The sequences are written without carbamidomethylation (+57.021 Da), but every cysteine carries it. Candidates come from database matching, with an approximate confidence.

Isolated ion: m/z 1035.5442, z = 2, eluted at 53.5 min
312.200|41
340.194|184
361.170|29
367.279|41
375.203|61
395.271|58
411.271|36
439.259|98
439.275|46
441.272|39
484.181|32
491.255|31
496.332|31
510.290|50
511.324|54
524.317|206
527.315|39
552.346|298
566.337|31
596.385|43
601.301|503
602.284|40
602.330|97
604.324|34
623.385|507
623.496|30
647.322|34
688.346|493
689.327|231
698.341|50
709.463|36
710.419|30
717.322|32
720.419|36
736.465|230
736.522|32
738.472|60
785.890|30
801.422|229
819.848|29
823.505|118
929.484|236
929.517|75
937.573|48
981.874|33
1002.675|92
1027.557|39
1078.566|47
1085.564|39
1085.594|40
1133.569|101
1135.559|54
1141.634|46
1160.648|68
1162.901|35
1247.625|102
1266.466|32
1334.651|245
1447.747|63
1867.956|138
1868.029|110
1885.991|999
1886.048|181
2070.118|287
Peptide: ALPLEVISNGFQISPEEAR
Estimated probability: 0.99
Runners-up: none found
Modifications: none; Elemental formula: C92H148N24O30; Precursor error: -2.6 ppm; Backbone bonds with an ion: 11 of 18; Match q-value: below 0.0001; Neutral mass: 2069.074 Da
Fragment assignments: y17 = 1885.991, b6 = 623.385, y5 = 601.301, int(PLEVI) = 552.346, parent = 2070.118, y12 = 1334.651, y8 = 929.484, b7 = 736.465, y7 = 801.422, b5 = 524.317, int(PLE) = 340.194, b8 = 823.505, y11 = 1247.625, y10 = 1133.569, int(PLEV) = 439.259, y13 = 1447.747, y3 = 375.203, b4 = 395.271, b11 = 1141.634

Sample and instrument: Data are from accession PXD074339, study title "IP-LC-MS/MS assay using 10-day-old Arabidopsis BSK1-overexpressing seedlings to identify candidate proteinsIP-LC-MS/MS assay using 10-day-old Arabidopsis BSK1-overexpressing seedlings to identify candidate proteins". The specimen is from Arabidopsis thaliana. Recorded for this sample: material: seedlings; time: 10 days; extract: anti-GFP immunoprecipitation. Peptides were produced with trypsin as the protease. The fragmentation method was CID, and the measurements were made on timsTOF Pro.